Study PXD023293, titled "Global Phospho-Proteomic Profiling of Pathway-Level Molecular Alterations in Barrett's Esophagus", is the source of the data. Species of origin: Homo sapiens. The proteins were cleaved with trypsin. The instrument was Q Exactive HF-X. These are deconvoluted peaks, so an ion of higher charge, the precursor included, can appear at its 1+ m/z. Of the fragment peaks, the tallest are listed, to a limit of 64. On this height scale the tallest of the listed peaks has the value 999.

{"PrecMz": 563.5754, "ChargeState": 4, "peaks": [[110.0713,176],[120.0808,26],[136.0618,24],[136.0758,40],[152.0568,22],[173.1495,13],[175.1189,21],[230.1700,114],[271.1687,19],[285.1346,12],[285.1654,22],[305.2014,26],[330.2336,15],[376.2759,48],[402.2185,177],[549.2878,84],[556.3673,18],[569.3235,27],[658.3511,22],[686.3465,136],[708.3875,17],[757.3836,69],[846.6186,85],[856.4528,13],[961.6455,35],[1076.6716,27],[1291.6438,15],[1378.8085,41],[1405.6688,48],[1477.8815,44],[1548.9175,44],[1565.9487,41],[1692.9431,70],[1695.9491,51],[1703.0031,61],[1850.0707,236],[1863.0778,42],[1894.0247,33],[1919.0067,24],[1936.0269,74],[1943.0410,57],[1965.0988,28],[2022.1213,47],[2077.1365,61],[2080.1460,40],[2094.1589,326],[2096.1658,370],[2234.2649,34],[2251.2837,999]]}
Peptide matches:
  (tmt)-GN(deam)FHAVYRDDLK(tmt)K(tmt) (0.98)
Modified residues: a TMT 6/10/11-plex tag on the N-terminus, deamidation on N2, a TMT 6/10/11-plex tag on K12 and a TMT 6/10/11-plex tag on K13
Chemical formula: C94[13C]12H166N23[15N]3O27
Share of listed intensity explained: 64%
Backbone bonds with an ion: 10 of 12
Protein: Protein S100-A8 (S100A8, P05109)
Precursor neutral mass: 2250.272 Da
Order taken from the database: Y7-R8, L11-K12
What each peak is:
2251.2837,precursor
1850.0707,y(11)
402.2185,b(2)
110.0713,H immonium
686.3465,b(4)
230.1700,whole tag
846.6186,y(3)
549.2878,b(3)
757.3836,b(5)
1703.0031,y(10)
1405.6688,b(10)
376.2759,y(1)
1477.8815,y(8)-NH3
1548.9175,y(9)-NH3
1378.8085,y(7)-NH3
1565.9487,y(9)
136.0758,Y immonium
961.6455,y(4)
1965.0988,y(12)
1076.6716,y(5)
120.0808,F immonium
658.3511,a(4)
856.4528,b(6)